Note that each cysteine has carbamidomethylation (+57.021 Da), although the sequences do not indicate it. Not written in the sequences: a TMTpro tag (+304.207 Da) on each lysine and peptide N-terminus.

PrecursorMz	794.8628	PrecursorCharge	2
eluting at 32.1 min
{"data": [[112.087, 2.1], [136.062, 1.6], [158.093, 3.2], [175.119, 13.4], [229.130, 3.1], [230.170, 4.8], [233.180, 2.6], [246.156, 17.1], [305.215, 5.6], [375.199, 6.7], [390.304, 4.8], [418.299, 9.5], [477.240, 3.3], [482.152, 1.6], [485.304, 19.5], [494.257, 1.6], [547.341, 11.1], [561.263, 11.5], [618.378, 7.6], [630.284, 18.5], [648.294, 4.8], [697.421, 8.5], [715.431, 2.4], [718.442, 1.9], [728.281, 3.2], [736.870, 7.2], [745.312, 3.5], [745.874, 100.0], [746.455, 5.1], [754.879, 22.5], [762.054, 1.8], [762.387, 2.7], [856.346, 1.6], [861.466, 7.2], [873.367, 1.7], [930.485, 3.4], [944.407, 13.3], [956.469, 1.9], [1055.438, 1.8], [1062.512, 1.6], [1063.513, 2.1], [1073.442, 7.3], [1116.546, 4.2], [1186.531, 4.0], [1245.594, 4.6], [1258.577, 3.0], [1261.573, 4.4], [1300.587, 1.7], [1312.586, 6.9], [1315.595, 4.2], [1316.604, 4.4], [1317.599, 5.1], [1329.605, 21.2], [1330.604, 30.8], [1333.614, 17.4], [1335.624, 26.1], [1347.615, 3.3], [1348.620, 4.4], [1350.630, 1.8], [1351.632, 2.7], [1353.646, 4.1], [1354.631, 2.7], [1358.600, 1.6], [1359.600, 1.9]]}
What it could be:
1. LEAQDS[Phospho]GEEAR (confidence 99%)
Modifications: phosphorylation on S6 | Explained intensity: 50% | Bond coverage: 8 of 10 | Source protein: Protein ELYS (AHCTF1, Q8WYP5) | Taxon: Homo sapiens | Stretches of unproven order: Q4-D5, G7-E8
Matched peaks:
112.09 → immonium R-NH3
158.09 → y1-NH3
175.12 → y1
229.13 → y2-NH3
246.16 → y2
305.22 → tag ion
375.20 → y3
390.30 → a1
418.30 → b1
547.34 → b2
561.26 → y5
618.38 → b3
630.28 → y6-H3PO4
745.31 → y7-H3PO4
745.87 → parent-H3PO4^2
861.47 → b5
873.37 → y8-H3PO4
930.49 → b6-H3PO4
944.41 → y9-H3PO4
1073.44 → y10-H3PO4
1116.55 → b8-H3PO4
1245.59 → b9-H3PO4

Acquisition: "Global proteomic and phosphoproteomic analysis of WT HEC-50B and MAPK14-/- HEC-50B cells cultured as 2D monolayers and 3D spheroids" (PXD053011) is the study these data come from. Origin (species): Homo sapiens. Sample details: strain: HEC-50B; material: cells; time: 12 days culture; extract: phosphopeptides (Fe-NTA enrichment); mixed conditions: wild type and MAPK14 knockout, 2D monolayer and 3D spheroid; fraction: 3. The protease here was trypsin. Spectra were recorded on Orbitrap Exploris 480 using HCD fragmentation.